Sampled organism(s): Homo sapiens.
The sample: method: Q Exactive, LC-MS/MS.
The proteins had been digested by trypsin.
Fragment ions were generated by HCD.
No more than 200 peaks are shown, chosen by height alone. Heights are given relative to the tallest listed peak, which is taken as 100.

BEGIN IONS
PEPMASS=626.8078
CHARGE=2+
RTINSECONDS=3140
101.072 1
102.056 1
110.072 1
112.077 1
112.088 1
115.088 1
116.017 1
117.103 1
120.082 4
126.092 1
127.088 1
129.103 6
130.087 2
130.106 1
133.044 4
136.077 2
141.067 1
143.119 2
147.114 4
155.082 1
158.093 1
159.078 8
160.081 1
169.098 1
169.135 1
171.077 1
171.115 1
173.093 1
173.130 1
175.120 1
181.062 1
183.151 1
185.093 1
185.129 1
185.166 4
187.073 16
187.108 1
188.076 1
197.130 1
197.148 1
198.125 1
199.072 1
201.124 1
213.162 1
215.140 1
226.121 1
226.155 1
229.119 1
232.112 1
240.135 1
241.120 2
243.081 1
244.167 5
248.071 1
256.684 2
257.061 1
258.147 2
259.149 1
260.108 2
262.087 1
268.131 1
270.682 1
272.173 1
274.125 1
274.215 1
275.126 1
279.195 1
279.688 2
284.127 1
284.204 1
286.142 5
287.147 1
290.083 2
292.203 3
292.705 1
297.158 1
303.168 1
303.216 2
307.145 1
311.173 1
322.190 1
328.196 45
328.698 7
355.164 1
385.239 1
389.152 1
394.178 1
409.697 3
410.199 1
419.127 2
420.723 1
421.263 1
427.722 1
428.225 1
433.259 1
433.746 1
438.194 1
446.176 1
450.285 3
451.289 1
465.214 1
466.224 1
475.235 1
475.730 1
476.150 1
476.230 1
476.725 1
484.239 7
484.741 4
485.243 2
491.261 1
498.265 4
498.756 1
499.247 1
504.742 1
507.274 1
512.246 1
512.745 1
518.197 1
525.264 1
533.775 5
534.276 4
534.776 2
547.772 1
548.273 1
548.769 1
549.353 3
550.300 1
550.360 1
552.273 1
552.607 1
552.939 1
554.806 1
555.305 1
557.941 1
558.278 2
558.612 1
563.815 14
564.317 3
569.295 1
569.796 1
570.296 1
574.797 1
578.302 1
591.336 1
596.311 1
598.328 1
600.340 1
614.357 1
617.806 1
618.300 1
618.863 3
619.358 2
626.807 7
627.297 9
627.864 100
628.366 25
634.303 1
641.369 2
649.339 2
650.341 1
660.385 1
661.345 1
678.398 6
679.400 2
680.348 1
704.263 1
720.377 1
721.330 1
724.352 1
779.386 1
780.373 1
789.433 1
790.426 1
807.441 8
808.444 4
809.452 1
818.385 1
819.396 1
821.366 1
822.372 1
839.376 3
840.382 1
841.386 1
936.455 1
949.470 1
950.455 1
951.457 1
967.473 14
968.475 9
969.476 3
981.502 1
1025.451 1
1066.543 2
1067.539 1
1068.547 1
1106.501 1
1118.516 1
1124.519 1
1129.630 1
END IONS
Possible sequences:
1. DAVC(+57.02)EQ(+0.98)VFRK	confident, 99%
Modifications: carbamidomethylation on C4 and deamidation on Q6; Elemental formula: C53H85N15O18S; Monoisotopic mass: 1251.5918 Da; Mass error: +7.4 ppm; Backbone bonds with an ion: 9 of 9; Species: Homo sapiens; Observed mass: 1251.601 Da
Fragment matches: y1 (147.114); y2 (303.216); y3 (450.285); y4 (549.353); y5 (678.398); y6 (807.441); y7 (967.473); y7(2+) (484.239); y8 (1066.543); y8(2+) (533.775); y9(2+) (569.295); b2 (187.073); b3 (286.142); b4 (446.176); b6 (704.263); b9 (1106.501); y1-H2O (129.103); y1-NH3 (130.087); y3-NH3 (433.259); y6-H2O (789.433); y7-H2O (949.470); y7-NH3 (950.455); y7-H2O(2+) (475.235); y7-NH3(2+) (475.730); y8-NH3(2+) (525.264); b3-H2O (268.131); a2 (159.078); a3 (258.147); prec-H2O(2+) (617.806); prec-NH3(2+) (618.300); prec(2+) (626.807); int VC(+57.02)E (389.152); int C(+57.02)EQ(+0.98) (419.127); int VC(+57.02)EQ(+0.98) (518.197); immonium E (102.056); immonium R-NH3 (112.088); immonium F (120.082); immonium C(cam) (133.044); y1-H2O M+1 (130.106); a2 M+1 (160.081); b2 M+1 (188.076); a3 M+1 (259.149); b3 M+1 (287.147); y3 M+1 (451.289); y7-NH3(2+) M+1 (476.230); y7(2+) M+1 (484.741); y7(2+) M+2 (485.243); y8(2+) M+1 (534.276); y8(2+) M+2 (534.776); y4 M+1 (550.360); y9(2+) M+1 (569.796); y9(2+) M+2 (570.296); y5 M+1 (679.400); y6 M+1 (808.444); y6 M+2 (809.452); y7-NH3 M+1 (951.457); y7 M+1 (968.475); y7 M+2 (969.476); y8 M+1 (1067.539); y8 M+2 (1068.547)